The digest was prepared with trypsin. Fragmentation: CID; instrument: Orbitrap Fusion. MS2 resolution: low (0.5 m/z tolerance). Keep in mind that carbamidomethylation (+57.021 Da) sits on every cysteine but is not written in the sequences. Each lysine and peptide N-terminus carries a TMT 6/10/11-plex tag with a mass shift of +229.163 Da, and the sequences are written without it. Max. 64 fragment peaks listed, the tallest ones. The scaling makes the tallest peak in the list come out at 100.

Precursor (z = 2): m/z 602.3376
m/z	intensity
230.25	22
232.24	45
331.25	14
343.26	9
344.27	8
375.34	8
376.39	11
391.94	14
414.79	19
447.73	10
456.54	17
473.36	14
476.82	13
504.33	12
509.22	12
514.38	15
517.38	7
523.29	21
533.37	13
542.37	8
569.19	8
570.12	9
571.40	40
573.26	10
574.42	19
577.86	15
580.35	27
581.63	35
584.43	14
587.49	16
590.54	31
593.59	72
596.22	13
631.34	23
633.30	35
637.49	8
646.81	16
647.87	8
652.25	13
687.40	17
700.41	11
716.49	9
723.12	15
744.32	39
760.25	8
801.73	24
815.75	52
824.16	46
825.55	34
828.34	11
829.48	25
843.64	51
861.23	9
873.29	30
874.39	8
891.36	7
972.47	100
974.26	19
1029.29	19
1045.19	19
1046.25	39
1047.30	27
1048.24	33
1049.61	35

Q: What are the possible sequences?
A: TWNLVEGR
Probability: 99%

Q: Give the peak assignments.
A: {"b6": 972.47, "precursor-H2O++": 593.59, "b5": 843.64, "y2": 232.24, "b4": 744.32, "y7": 873.29, "b3": 631.34, "y6": 687.40, "b1": 331.25, "y5": 573.26, "y7 iso1": 874.39, "b2": 517.38}